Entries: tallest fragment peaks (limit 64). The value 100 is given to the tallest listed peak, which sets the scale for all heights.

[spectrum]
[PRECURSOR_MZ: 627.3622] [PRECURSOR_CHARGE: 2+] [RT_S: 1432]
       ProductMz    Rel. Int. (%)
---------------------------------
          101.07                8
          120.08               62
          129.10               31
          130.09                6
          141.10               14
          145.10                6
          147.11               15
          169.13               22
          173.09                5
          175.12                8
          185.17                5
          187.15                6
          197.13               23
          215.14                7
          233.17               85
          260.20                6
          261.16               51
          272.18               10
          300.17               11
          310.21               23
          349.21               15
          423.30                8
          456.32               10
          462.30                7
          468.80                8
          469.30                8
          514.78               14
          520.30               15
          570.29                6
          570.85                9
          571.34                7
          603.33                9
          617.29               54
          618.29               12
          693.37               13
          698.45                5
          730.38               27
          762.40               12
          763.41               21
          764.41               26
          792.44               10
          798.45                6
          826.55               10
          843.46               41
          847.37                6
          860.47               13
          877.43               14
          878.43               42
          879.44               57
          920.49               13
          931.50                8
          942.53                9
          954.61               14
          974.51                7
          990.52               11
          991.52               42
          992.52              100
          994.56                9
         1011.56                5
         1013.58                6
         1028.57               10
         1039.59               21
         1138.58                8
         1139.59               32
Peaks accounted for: 175.12 is y1; 617.29 is y5; 730.38 is y6; 843.46 is y7; 942.53 is y8; 1039.59 is y9; 520.30 is y9²⁺; 215.14 is b2; 197.13 is b2-H2O; 187.15 is a2
First choice: LTPVLLPESER (confidence 99%)
Elemental formula: C56H96N14O18
Intensity explained: 18%
Source protein: Sulfate adenylyltransferase (sat, A0A8S0WL52)
Position in protein: 13-23
Protein's organism: Acididesulfobacillus acetoxydans
Residues whose order the peaks leave open: L1-T2, P7-E10
Looks chimeric with: IFLDGQDITTK/2 at m/z 625.84, with 147.11 is y1; 261.16 is b2; 349.21 is y3; 462.30 is y4; 762.40 is y7; 877.43 is y8; 990.52 is y9

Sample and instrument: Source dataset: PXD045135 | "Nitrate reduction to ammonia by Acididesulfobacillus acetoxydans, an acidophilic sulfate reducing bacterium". Origin (species): Acididesulfobacillus acetoxydans. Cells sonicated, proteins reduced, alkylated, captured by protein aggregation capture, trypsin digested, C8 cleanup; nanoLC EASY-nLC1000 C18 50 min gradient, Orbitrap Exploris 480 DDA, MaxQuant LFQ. Peptides were generated by digestion with trypsin. Mass spectrometer Orbitrap Exploris 480, fragmentation HCD.